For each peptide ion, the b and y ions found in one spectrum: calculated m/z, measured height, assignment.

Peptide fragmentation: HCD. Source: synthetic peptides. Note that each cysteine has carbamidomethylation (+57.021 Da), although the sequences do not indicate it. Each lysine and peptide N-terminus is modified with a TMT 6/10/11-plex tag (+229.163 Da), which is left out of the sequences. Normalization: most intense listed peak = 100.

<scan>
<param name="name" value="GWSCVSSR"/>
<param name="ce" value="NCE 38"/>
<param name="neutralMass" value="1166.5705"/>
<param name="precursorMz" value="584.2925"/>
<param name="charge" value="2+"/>
<peaks>
<pt peak_mz="175.119" I="100" ion="y1"/>
<pt peak_mz="262.151" I="15" ion="y2"/>
<pt peak_mz="287.192" I="36" ion="b1"/>
<pt peak_mz="349.183" I="15" ion="y3"/>
<pt peak_mz="448.251" I="12" ion="y4"/>
<pt peak_mz="473.271" I="32" ion="b2"/>
<pt peak_mz="560.303" I="42" ion="b3"/>
<pt peak_mz="608.282" I="16" ion="y5"/>
<pt peak_mz="695.314" I="39" ion="y6"/>
<pt peak_mz="720.334" I="95" ion="b4"/>
<pt peak_mz="819.402" I="44" ion="b5"/>
<pt peak_mz="881.393" I="15" ion="y7"/>
<pt peak_mz="906.434" I="33" ion="b6"/>
<pt peak_mz="993.466" I="25" ion="b7"/>
</peaks>
</scan>

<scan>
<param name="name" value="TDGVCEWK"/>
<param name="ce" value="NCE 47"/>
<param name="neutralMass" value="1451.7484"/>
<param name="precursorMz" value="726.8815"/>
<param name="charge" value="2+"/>
<peaks>
<pt peak_mz="331.218" I="36" ion="b1"/>
<pt peak_mz="376.276" I="57" ion="y1"/>
<pt peak_mz="446.245" I="100" ion="b2"/>
<pt peak_mz="503.266" I="57" ion="b3"/>
<pt peak_mz="504.263" I="7" ion="y6²⁺"/>
<pt peak_mz="562.355" I="24" ion="y2"/>
<pt peak_mz="602.335" I="24" ion="b4"/>
<pt peak_mz="691.398" I="5" ion="y3"/>
<pt peak_mz="762.365" I="14" ion="b5"/>
<pt peak_mz="851.428" I="7" ion="y4"/>
<pt peak_mz="891.408" I="8" ion="b6"/>
<pt peak_mz="1007.518" I="4" ion="y6"/>
<pt peak_mz="1077.487" I="1" ion="b7"/>
</peaks>
</scan>

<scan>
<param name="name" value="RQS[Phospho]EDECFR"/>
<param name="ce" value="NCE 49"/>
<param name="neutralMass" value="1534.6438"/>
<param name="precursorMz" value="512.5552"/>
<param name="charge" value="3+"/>
<peaks>
<pt peak_mz="175.119" I="100" ion="y1"/>
<pt peak_mz="193.639" I="40" ion="b1²⁺"/>
<pt peak_mz="257.669" I="12" ion="b2²⁺"/>
<pt peak_mz="322.187" I="27" ion="y2"/>
<pt peak_mz="386.271" I="31" ion="b1"/>
<pt peak_mz="463.203" I="5" ion="b5²⁺"/>
<pt peak_mz="482.218" I="28" ion="y3"/>
<pt peak_mz="611.261" I="27" ion="y4"/>
<pt peak_mz="726.288" I="11" ion="y5"/>
</peaks>
</scan>

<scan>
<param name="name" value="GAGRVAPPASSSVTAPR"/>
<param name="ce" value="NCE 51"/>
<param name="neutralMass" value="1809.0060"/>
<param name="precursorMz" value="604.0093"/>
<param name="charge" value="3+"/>
<peaks>
<pt peak_mz="172.108" I="26" ion="y3²⁺"/>
<pt peak_mz="175.119" I="100" ion="y1"/>
<pt peak_mz="272.172" I="56" ion="y2"/>
<pt peak_mz="286.179" I="91" ion="b4²⁺"/>
<pt peak_mz="287.192" I="67" ion="b1"/>
<pt peak_mz="335.714" I="16" ion="b5²⁺"/>
<pt peak_mz="343.209" I="21" ion="y3"/>
<pt peak_mz="358.229" I="91" ion="b2"/>
<pt peak_mz="371.232" I="67" ion="b6²⁺"/>
<pt peak_mz="415.250" I="84" ion="b3"/>
<pt peak_mz="419.758" I="26" ion="b7²⁺"/>
<pt peak_mz="444.257" I="14" ion="y4"/>
<pt peak_mz="468.285" I="33" ion="b8²⁺"/>
<pt peak_mz="503.803" I="14" ion="b9²⁺"/>
<pt peak_mz="543.325" I="7" ion="y5"/>
<pt peak_mz="547.319" I="12" ion="b10²⁺"/>
<pt peak_mz="571.351" I="21" ion="b4"/>
<pt peak_mz="630.357" I="7" ion="y6"/>
<pt peak_mz="634.351" I="2" ion="b12²⁺"/>
<pt peak_mz="670.420" I="5" ion="b5"/>
<pt peak_mz="717.389" I="5" ion="y7"/>
<pt peak_mz="741.457" I="7" ion="b6"/>
<pt peak_mz="804.421" I="9" ion="y8"/>
<pt peak_mz="875.458" I="12" ion="y9"/>
<pt peak_mz="972.511" I="9" ion="y10"/>
<pt peak_mz="1069.564" I="5" ion="y11"/>
</peaks>
</scan>

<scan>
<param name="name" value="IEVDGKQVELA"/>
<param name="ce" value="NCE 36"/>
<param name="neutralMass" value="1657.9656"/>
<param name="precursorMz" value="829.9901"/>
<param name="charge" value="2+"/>
<peaks>
<pt peak_mz="203.139" I="2" ion="y2"/>
<pt peak_mz="343.254" I="32" ion="b1"/>
<pt peak_mz="472.297" I="57" ion="b2"/>
<pt peak_mz="550.839" I="11" ion="b6²⁺"/>
<pt peak_mz="571.365" I="25" ion="b3"/>
<pt peak_mz="614.869" I="38" ion="b7²⁺"/>
<pt peak_mz="664.403" I="31" ion="b8²⁺"/>
<pt peak_mz="686.392" I="100" ion="b4"/>
<pt peak_mz="728.924" I="94" ion="b9²⁺"/>
<pt peak_mz="785.466" I="28" ion="b10²⁺"/>
<pt peak_mz="916.567" I="4" ion="y6"/>
<pt peak_mz="973.588" I="67" ion="y7"/>
<pt peak_mz="1088.615" I="26" ion="y8"/>
<pt peak_mz="1187.683" I="9" ion="y9"/>
<pt peak_mz="1228.730" I="2" ion="b7"/>
<pt peak_mz="1316.726" I="12" ion="y10"/>
</peaks>
</scan>

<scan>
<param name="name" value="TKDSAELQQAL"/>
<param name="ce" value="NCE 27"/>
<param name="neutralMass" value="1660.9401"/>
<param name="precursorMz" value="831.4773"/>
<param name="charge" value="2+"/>
<peaks>
<pt peak_mz="132.102" I="2" ion="y1"/>
<pt peak_mz="203.139" I="2" ion="y2"/>
<pt peak_mz="331.198" I="6" ion="y3"/>
<pt peak_mz="459.256" I="3" ion="y4"/>
<pt peak_mz="481.290" I="1" ion="b5²⁺"/>
<pt peak_mz="545.811" I="12" ion="b6²⁺"/>
<pt peak_mz="572.340" I="1" ion="y5"/>
<pt peak_mz="602.353" I="13" ion="b7²⁺"/>
<pt peak_mz="666.372" I="46" ion="y10²⁺"/>
<pt peak_mz="730.411" I="98" ion="b9²⁺"/>
<pt peak_mz="765.930" I="100" ion="b10²⁺"/>
<pt peak_mz="803.503" I="10" ion="b3"/>
<pt peak_mz="859.452" I="2" ion="y8"/>
<pt peak_mz="961.572" I="2" ion="b5"/>
<pt peak_mz="1090.615" I="5" ion="b6"/>
<pt peak_mz="1203.698" I="6" ion="b7"/>
<pt peak_mz="1331.737" I="7" ion="y10"/>
</peaks>
</scan>

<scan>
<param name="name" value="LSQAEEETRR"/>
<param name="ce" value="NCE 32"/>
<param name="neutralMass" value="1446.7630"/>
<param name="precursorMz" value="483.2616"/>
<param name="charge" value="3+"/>
<peaks>
<pt peak_mz="175.119" I="71" ion="y1"/>
<pt peak_mz="216.638" I="78" ion="y3²⁺"/>
<pt peak_mz="281.159" I="53" ion="y4²⁺"/>
<pt peak_mz="343.254" I="19" ion="b1"/>
<pt peak_mz="345.680" I="100" ion="y5²⁺"/>
<pt peak_mz="410.201" I="7" ion="y6²⁺"/>
<pt peak_mz="430.286" I="27" ion="b2"/>
<pt peak_mz="432.268" I="10" ion="y3"/>
<pt peak_mz="445.720" I="10" ion="y7²⁺"/>
<pt peak_mz="553.265" I="36" ion="y9²⁺"/>
<pt peak_mz="558.345" I="61" ion="b3"/>
<pt peak_mz="561.310" I="7" ion="y4"/>
<pt peak_mz="629.382" I="61" ion="b4"/>
<pt peak_mz="637.333" I="59" ion="b9²⁺"/>
<pt peak_mz="690.353" I="12" ion="y5"/>
<pt peak_mz="758.425" I="58" ion="b5"/>
<pt peak_mz="819.396" I="7" ion="y6"/>
<pt peak_mz="887.467" I="25" ion="b6"/>
<pt peak_mz="1016.510" I="24" ion="b7"/>
</peaks>
</scan>

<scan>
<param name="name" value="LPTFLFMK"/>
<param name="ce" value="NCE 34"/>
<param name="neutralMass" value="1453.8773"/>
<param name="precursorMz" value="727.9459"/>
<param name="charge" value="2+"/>
<peaks>
<pt peak_mz="343.254" I="100" ion="b1"/>
<pt peak_mz="376.276" I="13" ion="y1"/>
<pt peak_mz="440.307" I="2" ion="b2"/>
<pt peak_mz="507.316" I="13" ion="y2"/>
<pt peak_mz="541.355" I="3" ion="b3"/>
<pt peak_mz="556.822" I="7" ion="y7²⁺"/>
<pt peak_mz="654.385" I="15" ion="y3"/>
<pt peak_mz="688.423" I="6" ion="b4"/>
<pt peak_mz="767.469" I="8" ion="y4"/>
<pt peak_mz="801.507" I="5" ion="b5"/>
<pt peak_mz="914.537" I="4" ion="y5"/>
<pt peak_mz="948.576" I="3" ion="b6"/>
<pt peak_mz="1015.585" I="2" ion="y6"/>
<pt peak_mz="1079.616" I="1" ion="b7"/>
<pt peak_mz="1112.638" I="46" ion="y7"/>
</peaks>
</scan>

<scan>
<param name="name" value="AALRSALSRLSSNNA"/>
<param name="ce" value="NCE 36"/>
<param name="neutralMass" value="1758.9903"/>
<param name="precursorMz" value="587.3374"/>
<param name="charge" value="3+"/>
<peaks>
<pt peak_mz="204.098" I="30" ion="y2"/>
<pt peak_mz="301.207" I="12" ion="b1"/>
<pt peak_mz="321.218" I="100" ion="b4²⁺"/>
<pt peak_mz="364.734" I="16" ion="b5²⁺"/>
<pt peak_mz="372.244" I="39" ion="b2"/>
<pt peak_mz="400.253" I="11" ion="b6²⁺"/>
<pt peak_mz="456.795" I="25" ion="b7²⁺"/>
<pt peak_mz="485.328" I="42" ion="b3"/>
<pt peak_mz="500.311" I="22" ion="b8²⁺"/>
<pt peak_mz="578.362" I="14" ion="b9²⁺"/>
<pt peak_mz="638.342" I="6" ion="y12²⁺"/>
<pt peak_mz="721.936" I="20" ion="b12²⁺"/>
<pt peak_mz="730.402" I="25" ion="y14²⁺"/>
<pt peak_mz="778.957" I="20" ion="b13²⁺"/>
<pt peak_mz="848.422" I="14" ion="y8"/>
<pt peak_mz="961.506" I="12" ion="y9"/>
<pt peak_mz="1032.543" I="16" ion="y10"/>
<pt peak_mz="1119.575" I="31" ion="y11"/>
</peaks>
</scan>

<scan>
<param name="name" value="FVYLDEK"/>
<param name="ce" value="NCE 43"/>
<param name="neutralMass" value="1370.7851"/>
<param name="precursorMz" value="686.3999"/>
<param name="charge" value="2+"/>
<peaks>
<pt peak_mz="376.276" I="31" ion="y1"/>
<pt peak_mz="377.239" I="100" ion="b1"/>
<pt peak_mz="476.307" I="51" ion="b2"/>
<pt peak_mz="505.318" I="58" ion="y2"/>
<pt peak_mz="620.345" I="20" ion="y3"/>
<pt peak_mz="639.370" I="36" ion="b3"/>
<pt peak_mz="733.429" I="14" ion="y4"/>
<pt peak_mz="752.454" I="9" ion="b4"/>
<pt peak_mz="867.481" I="25" ion="b5"/>
<pt peak_mz="896.493" I="16" ion="y5"/>
<pt peak_mz="995.561" I="8" ion="y6"/>
<pt peak_mz="996.524" I="8" ion="b6"/>
</peaks>
</scan>